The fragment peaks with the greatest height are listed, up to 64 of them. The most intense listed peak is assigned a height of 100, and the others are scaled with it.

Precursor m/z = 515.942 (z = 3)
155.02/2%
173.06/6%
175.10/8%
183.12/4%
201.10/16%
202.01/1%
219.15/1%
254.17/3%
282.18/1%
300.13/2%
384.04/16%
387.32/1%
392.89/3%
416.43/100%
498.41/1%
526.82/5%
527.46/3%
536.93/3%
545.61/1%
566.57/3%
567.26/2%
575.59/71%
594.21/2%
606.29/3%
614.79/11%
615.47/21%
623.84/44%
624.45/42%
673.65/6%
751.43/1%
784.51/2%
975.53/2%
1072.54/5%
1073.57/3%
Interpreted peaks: 175.10 y1, 526.82 y9^2, 575.59 y10^2, 384.04 y10^3, 623.84 y11^2, 416.43 y11^3, 673.65 y12^2, 201.10 b2, 300.13 b3, 614.79 y11-18^2, 183.12 b2-18, 173.06 a2
Best candidate: EAVPPGNIPQRPDR
Confidence: 0.99
Mods: none; Chemical formula: C66H108N22O21; Explained intensity: 73%; Cleavages seen: 5 of 13; Taxon: Homo sapiens; Measured neutral mass: 1544.804 Da; Order taken from the database: E1-A2, G6-D13

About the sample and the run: The sample material stems from Homo sapiens. Sample conditions: strain: HEK293T; material: cells; treatment: biotin; extract: streptavidin pull-down of biotinylated proteins. Digest: trypsin. Acquired on Orbitrap Fusion with HCD. Fragment tolerance: 0.5 m/z.